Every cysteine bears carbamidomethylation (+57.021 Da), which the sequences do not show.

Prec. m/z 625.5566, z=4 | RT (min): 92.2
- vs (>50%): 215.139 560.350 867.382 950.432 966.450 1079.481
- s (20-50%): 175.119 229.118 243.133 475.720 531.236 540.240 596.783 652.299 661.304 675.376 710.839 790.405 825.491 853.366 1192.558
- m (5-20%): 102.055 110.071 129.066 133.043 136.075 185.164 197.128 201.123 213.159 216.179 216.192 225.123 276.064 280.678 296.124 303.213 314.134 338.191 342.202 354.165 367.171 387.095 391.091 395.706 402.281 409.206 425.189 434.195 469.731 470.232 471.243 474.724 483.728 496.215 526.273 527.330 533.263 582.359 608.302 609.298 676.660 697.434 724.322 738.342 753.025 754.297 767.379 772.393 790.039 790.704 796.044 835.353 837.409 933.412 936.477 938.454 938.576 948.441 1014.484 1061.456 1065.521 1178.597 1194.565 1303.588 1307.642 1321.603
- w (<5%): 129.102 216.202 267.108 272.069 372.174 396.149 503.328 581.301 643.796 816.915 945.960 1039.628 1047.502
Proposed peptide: IETQHEEVLVEIECDDGTVKR
ID confidence: firm
Chemical formula: C104H171N29O40S
Precursor mass error: +0.6 ppm
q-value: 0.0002
From protein: DNA-directed RNA polymerase subunit beta' (rpoC, B9L7J7)
Location: 979-999
Neutral mass: 2498.197 Da
Stretches of unproven order: T3-Q4
Fragment ions:
m/z 102.055: imm E
m/z 110.071: imm H
m/z 133.043: imm C(cam)
m/z 175.119: y1
m/z 185.164: internal VL-CO
m/z 201.123: internal TV
m/z 213.159: internal VL
m/z 215.139: a2
m/z 225.123: b2-H2O
m/z 229.118: internal EV
m/z 243.133: b2
m/z 267.108: internal HE
m/z 276.064: internal CD
m/z 280.678: y5++
m/z 303.213: y2
m/z 338.191: y6++
m/z 342.202: internal EVL
m/z 354.165: internal EIE-H2O
m/z 367.171: internal TQH
m/z 372.174: internal EIE
m/z 391.091: internal CDD
m/z 395.706: y7++
m/z 396.149: internal HEE
m/z 402.281: y3
m/z 425.189: b7-H2O++
m/z 434.195: b7++
m/z 471.243: internal EEVL
m/z 474.724: b8-H2O++
m/z 475.720: y8++
m/z 483.728: b8++
m/z 496.215: internal ETQH
m/z 503.328: y4
m/z 531.236: y9-H2O++
m/z 540.240: y9++
m/z 560.350: y5
m/z 581.301: a5
m/z 596.783: y10++
m/z 609.298: b5
m/z 652.299: y11-H2O++
m/z 661.304: y11++
m/z 675.376: y6
m/z 676.660: y17+++
m/z 710.839: y12++
m/z 738.342: b6
m/z 753.025: y19+++
m/z 767.379: y13++
m/z 772.393: y7-H2O
m/z 790.405: y7
m/z 796.044: y20+++
m/z 816.915: y14++
m/z 867.382: b7
m/z 933.412: y8-NH3
m/z 938.454: a8
m/z 945.960: y16++
m/z 948.441: b8-H2O
m/z 950.432: y8
m/z 966.450: b8
m/z 1014.484: y17++
m/z 1061.456: y9-H2O
m/z 1079.481: y9
m/z 1178.597: b10
m/z 1192.558: y10
m/z 1303.588: y11-H2O
m/z 1307.642: b11
m/z 1321.603: y11

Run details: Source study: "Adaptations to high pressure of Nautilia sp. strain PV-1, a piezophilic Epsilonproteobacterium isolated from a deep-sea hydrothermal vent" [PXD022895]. Derived from Nautilia sp. PV-1. Conditions of this sample: strain: PV-1; material: cells; genome: NZ_CP026530. Proteins were cut into peptides with trypsin. For these measurements the instrument was Q Exactive HF.